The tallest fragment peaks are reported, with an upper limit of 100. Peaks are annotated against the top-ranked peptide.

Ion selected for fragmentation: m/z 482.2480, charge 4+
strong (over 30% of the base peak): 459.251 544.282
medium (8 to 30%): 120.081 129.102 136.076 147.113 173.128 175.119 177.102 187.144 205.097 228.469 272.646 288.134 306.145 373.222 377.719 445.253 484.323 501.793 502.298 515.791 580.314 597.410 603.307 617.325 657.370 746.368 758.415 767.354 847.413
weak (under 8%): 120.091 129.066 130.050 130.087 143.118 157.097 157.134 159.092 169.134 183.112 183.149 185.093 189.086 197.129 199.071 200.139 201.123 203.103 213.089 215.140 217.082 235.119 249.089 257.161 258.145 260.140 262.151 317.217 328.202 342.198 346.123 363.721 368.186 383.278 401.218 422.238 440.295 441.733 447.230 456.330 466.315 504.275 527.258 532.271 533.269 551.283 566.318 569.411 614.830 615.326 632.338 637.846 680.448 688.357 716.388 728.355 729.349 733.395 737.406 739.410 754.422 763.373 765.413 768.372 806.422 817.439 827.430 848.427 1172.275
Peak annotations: 147.113 (y1 +K) | 422.238 (y3 +FQ) | 551.283 (y4 +E) | 767.354 (y6 +SE) | 342.198 (b5++) | 228.469 (b5+++) | 754.422 (b6 +A) | 377.719 (b6++) | 459.251 (b7++ +Y) | 515.791 (b8++ +L) | 580.314 (b9++ +E) | 688.357 (b11++ +SE) | 129.102 (y1-H2O) | 130.087 (y1-NH3) | 257.161 (y2-H2O) | 258.145 (y2-NH3) | 533.269 (y4-H2O) | 737.406 (b6-NH3) | 614.830 (b10-H2O++) | 346.123 (internal ESE) | 120.081 (imm(F)) | 136.076 (imm(Y)) | 615.326 (b10-H2O++ M+1)
Matches:
#1 RREQLAYLESEEFQK, near certain
Modifications: none
Elemental formula: C84H132N24O28
Theoretical neutral mass: 1924.9643 Da
Precursor error: -0.7 ppm
Bond coverage: 8 of 14
Protein's organism: Homo sapiens
Neutral mass: 1924.963 Da
Residues whose order the peaks leave open: R1-L5, S10-E11, F13-Q14
Further peaks fit a co-eluting peptide: GFTLPSNAR, 2+, precursor 481.76. Ions: 175.119 (y1) | 205.097 (b2) | 306.145 (b3) | 447.230 (y4) | 544.282 (y5) | 657.370 (y6) | 758.415 (y7)

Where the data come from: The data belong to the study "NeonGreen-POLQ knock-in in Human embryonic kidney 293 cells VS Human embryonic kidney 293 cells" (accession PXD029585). Sample: Homo sapiens. The sample: strain: HEK-293T; material: nuclear extract; extract: mNeonGreen-Trap immunoprecipitation. Proteins were subjected to digestion with trypsin. The measurements used Orbitrap Exploris 480 as the mass spectrometer and HCD for fragmentation.